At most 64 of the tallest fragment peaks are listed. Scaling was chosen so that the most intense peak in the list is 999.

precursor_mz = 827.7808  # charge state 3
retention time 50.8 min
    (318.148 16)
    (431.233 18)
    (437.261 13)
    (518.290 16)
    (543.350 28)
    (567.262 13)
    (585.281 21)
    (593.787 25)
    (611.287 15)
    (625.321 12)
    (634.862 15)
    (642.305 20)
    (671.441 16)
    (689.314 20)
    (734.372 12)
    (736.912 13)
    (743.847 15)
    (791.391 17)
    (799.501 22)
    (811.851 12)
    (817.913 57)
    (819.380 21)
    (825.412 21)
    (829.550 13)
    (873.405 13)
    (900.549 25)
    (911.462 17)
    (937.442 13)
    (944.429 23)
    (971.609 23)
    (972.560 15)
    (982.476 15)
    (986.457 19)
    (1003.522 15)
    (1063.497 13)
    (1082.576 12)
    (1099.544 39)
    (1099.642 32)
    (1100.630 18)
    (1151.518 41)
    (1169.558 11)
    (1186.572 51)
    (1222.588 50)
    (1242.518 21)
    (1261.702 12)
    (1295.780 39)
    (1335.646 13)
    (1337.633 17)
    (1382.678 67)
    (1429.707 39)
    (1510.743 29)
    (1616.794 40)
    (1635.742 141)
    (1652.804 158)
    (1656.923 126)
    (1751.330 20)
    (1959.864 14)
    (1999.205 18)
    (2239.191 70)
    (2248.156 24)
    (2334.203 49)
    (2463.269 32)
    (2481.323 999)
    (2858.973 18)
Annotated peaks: 543.350: y5, 671.441: y6 +K, 799.501: y7 +Q, 900.549: y8 +T, 1099.642: y10 +QA, 1295.780: y12 +PV, 2239.191: y21, 986.457: b9, 1099.544: b10 +L, 1186.572: b11 +S, 593.787: b11(2+), 642.305: b12(2+) +P, 1382.678: b13 +V, 1510.743: b14 +Q, 791.391: b15(2+) +A, 2248.156: b21, 1169.558: b11-17, 585.281: b11-17(2+), 2481.323: precursor
Call: LEAEEGRNSLSPVQATQKPLVSK (firm, 99%)
Formula: C106H181N31O37
Calculated monoisotopic mass: 2480.3235 Da
Error: -1.2 ppm
Bonds covered: 12 of 22
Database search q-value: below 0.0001
Residues the ladder does not order: L1-E2, A3-S9, P19-V21, S22-K23

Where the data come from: Organism(s): Homo sapiens. Recorded for this sample: material: esophageal biopsy. Protease: trypsin. The instrument used was timsTOF Pro 2.